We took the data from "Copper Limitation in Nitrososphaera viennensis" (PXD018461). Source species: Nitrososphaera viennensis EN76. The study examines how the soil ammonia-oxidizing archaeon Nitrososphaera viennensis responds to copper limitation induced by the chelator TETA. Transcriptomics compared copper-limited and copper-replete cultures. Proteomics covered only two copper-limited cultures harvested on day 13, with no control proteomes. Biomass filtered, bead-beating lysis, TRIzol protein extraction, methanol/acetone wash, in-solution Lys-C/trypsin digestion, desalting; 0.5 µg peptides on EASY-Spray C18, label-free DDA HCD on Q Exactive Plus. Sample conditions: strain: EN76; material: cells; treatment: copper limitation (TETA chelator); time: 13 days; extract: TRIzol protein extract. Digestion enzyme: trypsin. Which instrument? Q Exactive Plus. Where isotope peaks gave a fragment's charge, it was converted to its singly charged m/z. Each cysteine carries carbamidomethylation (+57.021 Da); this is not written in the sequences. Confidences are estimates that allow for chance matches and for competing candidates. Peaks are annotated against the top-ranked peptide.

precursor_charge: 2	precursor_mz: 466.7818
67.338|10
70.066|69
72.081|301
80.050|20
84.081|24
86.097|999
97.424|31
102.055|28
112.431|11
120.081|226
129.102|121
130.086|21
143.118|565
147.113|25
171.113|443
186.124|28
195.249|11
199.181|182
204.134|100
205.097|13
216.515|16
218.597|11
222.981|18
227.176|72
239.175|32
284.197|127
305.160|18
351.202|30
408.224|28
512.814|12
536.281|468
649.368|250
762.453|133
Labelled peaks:
- 147.113: y1
- 204.134: y2
- 351.202: y3
- 408.224: y4
- 536.281: y6
- 649.368: y7
- 762.453: y8
- 171.113: b2
- 284.197: b3
- 129.102: y1-H2O
- 130.086: y1-NH3
- 186.124: y2-H2O
- 143.118: a2
- 199.181: IL-CO internal
- 205.097: GF internal
- 227.176: IL internal
- 72.081: V immonium
- 84.081: K-NH3 immonium
- 86.097: L/I immonium
- 120.081: F immonium
Candidate sequences:
1. AVILAGGFGK [99%]
Molecular formula: C44H73N11O11
Monoisotopic mass: 931.5491 Da
Bond coverage: 7 of 9
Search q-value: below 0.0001
Neutral mass: 931.549 Da